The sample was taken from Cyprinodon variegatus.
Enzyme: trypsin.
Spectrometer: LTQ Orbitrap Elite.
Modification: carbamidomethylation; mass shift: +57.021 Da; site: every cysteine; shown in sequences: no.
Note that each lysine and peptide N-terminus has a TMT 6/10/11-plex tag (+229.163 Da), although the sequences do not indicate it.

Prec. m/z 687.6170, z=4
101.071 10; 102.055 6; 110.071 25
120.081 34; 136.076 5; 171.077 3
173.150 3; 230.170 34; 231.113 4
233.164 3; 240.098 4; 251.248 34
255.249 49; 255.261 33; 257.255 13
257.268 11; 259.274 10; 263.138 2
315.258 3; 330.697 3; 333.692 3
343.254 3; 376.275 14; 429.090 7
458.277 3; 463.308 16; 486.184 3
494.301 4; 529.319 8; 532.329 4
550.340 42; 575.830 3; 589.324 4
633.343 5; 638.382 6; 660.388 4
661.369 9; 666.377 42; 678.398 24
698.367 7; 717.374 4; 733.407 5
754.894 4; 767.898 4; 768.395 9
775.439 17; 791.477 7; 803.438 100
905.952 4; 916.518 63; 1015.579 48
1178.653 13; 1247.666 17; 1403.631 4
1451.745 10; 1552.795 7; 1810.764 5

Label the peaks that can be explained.
y1 +K at 376.275 | y2 +S at 463.308 | y3 +S at 550.340 | y4 +Q at 678.398 | y5 +I at 791.477 | b1 +L at 343.254 | b3 +GE at 529.319 | b4 +H at 666.377 | b4 2+ at 333.692 | b5 +H at 803.438 | b6 +I at 916.518 | b7 +V at 1015.579 | b8 +Y at 1178.653 | b9 2+ +S at 633.343 | b11 +EG at 1451.745 | b12 +T at 1552.795 | y3-H2O at 532.329 | y4-H2O at 660.388 | y4-NH3 at 661.369 | y4-H2O 2+ at 330.697 | y8-H2O 2+ at 589.324 | b9-H2O at 1247.666 | b11-H2O 2+ at 717.374 | b12-H2O 2+ at 767.898 | a1 at 315.258 | a4 at 638.382 | a5 at 775.439 | internal-VY at 263.138 | immonium Q at 101.071 | immonium E at 102.055 | immonium H at 110.071 | immonium F at 120.081 | immonium Y at 136.076 | tag ion at 230.170

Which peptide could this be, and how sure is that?
LGEHHIVYSEGTEQFIQSSK, 99%

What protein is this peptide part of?
trypsin (A0A3Q2D2T2), residues 70 to 89.